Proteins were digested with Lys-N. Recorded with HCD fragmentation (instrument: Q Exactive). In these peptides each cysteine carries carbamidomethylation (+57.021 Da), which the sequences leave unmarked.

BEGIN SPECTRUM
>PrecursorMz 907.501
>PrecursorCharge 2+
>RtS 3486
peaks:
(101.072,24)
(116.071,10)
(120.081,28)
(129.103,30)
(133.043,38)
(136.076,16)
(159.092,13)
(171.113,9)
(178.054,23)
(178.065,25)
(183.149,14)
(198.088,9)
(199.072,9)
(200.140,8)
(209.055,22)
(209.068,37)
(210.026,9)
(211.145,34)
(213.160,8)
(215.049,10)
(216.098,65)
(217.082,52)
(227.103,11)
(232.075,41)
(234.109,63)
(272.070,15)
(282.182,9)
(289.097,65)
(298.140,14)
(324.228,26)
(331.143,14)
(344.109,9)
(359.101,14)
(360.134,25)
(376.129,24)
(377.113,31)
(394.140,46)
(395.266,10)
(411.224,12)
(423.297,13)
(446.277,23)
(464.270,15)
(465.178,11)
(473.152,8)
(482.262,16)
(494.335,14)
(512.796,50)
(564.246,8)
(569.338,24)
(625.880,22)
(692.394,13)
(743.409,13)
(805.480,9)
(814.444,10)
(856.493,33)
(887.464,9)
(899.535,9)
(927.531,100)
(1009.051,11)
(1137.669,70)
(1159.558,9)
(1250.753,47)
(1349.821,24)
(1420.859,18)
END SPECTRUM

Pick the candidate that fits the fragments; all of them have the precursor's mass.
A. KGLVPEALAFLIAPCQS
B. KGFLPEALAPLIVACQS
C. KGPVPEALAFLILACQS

Select B (KGFLPEALAPLIVACQS).

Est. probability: 99%
Peak annotations: 234.109 [y2 +QS]; 394.140 [y3 +C]; 465.178 [y4 +A]; 564.246 [y5 +V]; 887.464 [y8 +PLI]; 446.277 [b4]; 743.409 [b7 +PEA]; 856.493 [b8 +L]; 927.531 [b9 +A]; 464.270 [b9++]; 512.796 [b10++ +P]; 1137.669 [b11 +L]; 569.338 [b11++]; 1250.753 [b12 +I]; 625.880 [b12++]; 1349.821 [b13 +V]; 1420.859 [b14 +A]; 216.098 [y2-H2O]; 217.082 [y2-NH3]; 376.129 [y3-H2O]; 377.113 [y3-NH3]; 899.535 [a9]; 171.113 [internal-VA]; 183.149 [internal-LP-CO]; 211.145 [internal-LP]; 213.160 [internal-IV]; 227.103 [internal-PE]; 232.075 [internal-AC]; 282.182 [internal-LAP]; 289.097 [internal-CQ]; 298.140 [internal-PEA]; 324.228 [internal-PLI]; 331.143 [internal-VAC]; 360.134 [internal-ACQ]; 395.266 [internal-LAPL]; 411.224 [internal-LPEA]; 423.297 [internal-PLIV]; 482.262 [internal-PEALA]; 494.335 [internal-PLIVA]; 101.072 [Q immonium]; 120.081 [F immonium]; 133.043 [C(cam) immonium]